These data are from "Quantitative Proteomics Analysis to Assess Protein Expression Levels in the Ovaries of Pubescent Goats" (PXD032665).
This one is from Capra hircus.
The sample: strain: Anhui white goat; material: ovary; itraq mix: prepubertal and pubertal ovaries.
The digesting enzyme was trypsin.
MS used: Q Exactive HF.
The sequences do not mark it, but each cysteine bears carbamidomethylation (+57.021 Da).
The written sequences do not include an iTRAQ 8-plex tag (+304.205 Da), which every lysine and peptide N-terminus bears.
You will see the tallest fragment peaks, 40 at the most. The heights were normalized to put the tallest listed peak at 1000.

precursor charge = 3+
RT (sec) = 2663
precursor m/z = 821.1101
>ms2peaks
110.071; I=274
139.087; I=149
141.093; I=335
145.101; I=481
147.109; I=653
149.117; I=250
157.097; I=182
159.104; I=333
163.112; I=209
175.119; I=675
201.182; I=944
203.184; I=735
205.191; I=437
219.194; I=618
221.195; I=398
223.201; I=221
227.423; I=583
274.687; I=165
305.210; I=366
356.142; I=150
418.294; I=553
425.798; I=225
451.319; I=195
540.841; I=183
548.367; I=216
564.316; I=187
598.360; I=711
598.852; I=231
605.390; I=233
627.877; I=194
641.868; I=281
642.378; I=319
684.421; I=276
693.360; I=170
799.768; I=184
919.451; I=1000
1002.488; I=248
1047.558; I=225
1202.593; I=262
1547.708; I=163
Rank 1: LKTEDSLM(+15.99)PEEEFLR
Confidence in the match: 0.99
Modifications: oxidation on M8; Elemental formula: C94[13C]14H177N25[15N]2O35S; Matched intensity: 33%; Backbone bonds with an ion: 9 of 14; Species: Capra hircus; Measured neutral mass: 2460.308 Da; Order not fixed by the main ion series: T3-E4, L7-M8, P9-E10, E12-L14
Ions assigned:
175.119,y1
305.210,tag ion
356.142,internal PEE
418.294,b1
425.798,b2 2+
540.841,b4 2+
564.316,y4
598.360,b5 2+
641.868,b6 2+
693.360,y5
919.451,y7
1002.488,y8-CH4SO